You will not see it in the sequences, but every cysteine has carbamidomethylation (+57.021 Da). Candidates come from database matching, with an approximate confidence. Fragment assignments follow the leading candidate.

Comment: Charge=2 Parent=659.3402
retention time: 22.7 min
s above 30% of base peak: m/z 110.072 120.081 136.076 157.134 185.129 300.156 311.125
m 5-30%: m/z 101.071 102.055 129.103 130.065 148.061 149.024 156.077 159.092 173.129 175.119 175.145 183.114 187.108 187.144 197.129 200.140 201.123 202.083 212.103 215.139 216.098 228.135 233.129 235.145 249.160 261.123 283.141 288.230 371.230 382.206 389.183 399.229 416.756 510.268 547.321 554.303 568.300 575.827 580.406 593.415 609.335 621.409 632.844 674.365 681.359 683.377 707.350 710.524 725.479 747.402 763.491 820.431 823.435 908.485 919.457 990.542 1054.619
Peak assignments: 148.061 [y1], 311.125 [y2], 919.457 [y8], 185.129 [b2], 300.156 [b3], 399.229 [b4], 681.359 [b7], 908.485 [b9], 157.134 [a2], 371.230 [a4], 283.141 [internal-PGQ], 510.268 [internal-PGQVQ], 609.335 [internal-PGQVQV], 101.071 [immonium Q], 102.055 [immonium E], 136.076 [immonium Y]
Rank 1: AIDVPGQVQVYE (prob. 99%)
Calculated monoisotopic mass: 1316.6612 Da | Backbone bonds with an ion: 7 of 11 | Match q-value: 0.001 | Protein: BAG family molecular chaperone regulator 3 (BAG3, O95817) | Location: 498-509 | Termini: one end was not made by the enzyme | Order not shown by the fragments: A1-I2, P5-Q7, V8-Q9

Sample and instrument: The sample under study is from Homo sapiens. Protein cleavage by trypsin. Instrument used: Q Exactive. Fragmentation used: HCD.